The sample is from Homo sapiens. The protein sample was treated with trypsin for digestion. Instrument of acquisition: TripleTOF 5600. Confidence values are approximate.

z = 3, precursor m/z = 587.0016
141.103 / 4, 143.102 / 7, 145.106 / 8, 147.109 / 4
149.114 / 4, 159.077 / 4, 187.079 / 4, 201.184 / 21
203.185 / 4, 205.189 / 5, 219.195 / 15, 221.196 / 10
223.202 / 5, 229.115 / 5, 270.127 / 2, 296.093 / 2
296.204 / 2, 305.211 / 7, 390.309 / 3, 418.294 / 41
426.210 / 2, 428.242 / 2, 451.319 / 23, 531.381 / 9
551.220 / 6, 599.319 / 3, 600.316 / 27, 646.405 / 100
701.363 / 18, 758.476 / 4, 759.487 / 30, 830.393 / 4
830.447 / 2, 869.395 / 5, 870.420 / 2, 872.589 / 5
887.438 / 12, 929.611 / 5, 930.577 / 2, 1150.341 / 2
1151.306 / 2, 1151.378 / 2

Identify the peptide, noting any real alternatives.
[iTRAQ8plex]-ILDILGETC[Methylthio]K[iTRAQ8plex] - very high, 99%

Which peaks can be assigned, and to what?
mz,ion
305.211,intact tag
390.309,a1
418.294,b1
451.319,y1
531.381,b2
600.316,y2
646.405,b3
701.363,y3
759.487,b4
830.393,y4
872.589,b5
887.438,y5
929.611,b6